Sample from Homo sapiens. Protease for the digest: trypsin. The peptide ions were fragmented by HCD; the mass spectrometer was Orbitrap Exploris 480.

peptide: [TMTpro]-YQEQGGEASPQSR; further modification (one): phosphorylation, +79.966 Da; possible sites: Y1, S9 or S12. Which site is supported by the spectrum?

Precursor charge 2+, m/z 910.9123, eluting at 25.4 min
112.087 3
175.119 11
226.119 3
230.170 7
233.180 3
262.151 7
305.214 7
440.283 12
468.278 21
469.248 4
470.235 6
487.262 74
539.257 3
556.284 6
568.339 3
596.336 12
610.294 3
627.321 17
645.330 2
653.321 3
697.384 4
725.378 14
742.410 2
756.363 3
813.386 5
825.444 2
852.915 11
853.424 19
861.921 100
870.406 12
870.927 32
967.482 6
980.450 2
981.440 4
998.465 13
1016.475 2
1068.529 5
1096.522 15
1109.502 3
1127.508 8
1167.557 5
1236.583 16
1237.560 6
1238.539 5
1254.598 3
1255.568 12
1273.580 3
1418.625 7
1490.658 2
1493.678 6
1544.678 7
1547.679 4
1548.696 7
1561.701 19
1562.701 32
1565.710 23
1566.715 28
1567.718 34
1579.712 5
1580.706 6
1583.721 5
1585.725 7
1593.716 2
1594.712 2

The fragment evidence, y2 at 262.151 and y4 at 487.262, agrees with S9 but not with S12. A fit to b1 at 468.278, b3 at 725.378 and b7 at 1096.522 is obtained with S9 and not with Y1. The modification sits at S9, so the peptide is [TMTpro]-YQEQGGEAS[Phospho]PQSR.

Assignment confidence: 0.99
Annotated peaks:
* 112.087 = immonium R-NH3
* 175.119 = y1
* 226.119 = PQ internal
* 262.151 = y2
* 305.214 = tag ion
* 440.283 = a1
* 468.278 = b1
* 469.248 = y4-H2O
* 470.235 = y4-NH3
* 487.262 = y4
* 556.284 = y5-H3PO4
* 568.339 = a2
* 596.336 = b2
* 627.321 = y6-H3PO4
* 697.384 = a3
* 725.378 = b3
* 756.363 = y7-H3PO4
* 813.386 = y8-H3PO4
* 861.921 = p-H3PO4++
* 870.406 = y9-H3PO4
* 967.482 = b6
* 998.465 = y10-H3PO4
* 1068.529 = a7
* 1096.522 = b7
* 1127.508 = y11-H3PO4
* 1167.557 = b8
* 1236.583 = b9-H3PO4
* 1255.568 = y12-H3PO4